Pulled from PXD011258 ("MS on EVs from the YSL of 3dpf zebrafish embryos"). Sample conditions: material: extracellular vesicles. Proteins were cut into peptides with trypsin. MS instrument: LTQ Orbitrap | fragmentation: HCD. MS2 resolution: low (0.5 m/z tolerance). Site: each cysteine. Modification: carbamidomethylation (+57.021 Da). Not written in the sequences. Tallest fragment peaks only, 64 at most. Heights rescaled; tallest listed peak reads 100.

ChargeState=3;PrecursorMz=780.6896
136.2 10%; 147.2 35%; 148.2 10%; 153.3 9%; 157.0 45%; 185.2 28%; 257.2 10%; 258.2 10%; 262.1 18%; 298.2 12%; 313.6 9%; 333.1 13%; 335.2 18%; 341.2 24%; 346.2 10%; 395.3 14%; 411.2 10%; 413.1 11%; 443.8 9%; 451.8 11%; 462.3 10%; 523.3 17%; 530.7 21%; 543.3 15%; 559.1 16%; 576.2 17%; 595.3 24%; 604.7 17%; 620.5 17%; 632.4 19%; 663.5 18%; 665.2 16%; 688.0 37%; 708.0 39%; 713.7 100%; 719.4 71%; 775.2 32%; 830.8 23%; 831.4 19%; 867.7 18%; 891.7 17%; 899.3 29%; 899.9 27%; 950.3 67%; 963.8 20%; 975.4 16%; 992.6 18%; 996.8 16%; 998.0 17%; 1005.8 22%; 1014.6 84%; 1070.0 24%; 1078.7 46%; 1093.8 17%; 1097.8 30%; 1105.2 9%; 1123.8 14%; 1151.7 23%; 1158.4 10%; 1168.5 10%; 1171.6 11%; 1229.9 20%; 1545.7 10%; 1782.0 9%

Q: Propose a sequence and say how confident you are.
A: AIQETHDAVADEGQCRPEADK
Chance of being right: 0.99

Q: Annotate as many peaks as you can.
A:
mz,ion
147.2,y1
262.1,y2
333.1,y3
462.3,y4
559.1,y5
595.3,y10++
1545.7,y14
830.8,y15++
899.3,y16++
950.3,y17++
1014.6,y18++
1078.7,y19++
719.4,y19+++
185.2,b2
543.3,b5
1151.7,b11
576.2,b11++
1782.0,b16
891.7,b16++
1097.8,b20++
1171.6,y10-H2O
157.0,a2
688.0,y12++ or b19-H2O+++

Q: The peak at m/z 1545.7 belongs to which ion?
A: That's y14 at m/z 1545.7, in other words the last 14 residues (AVADEGQCRPEADK), charge 1+.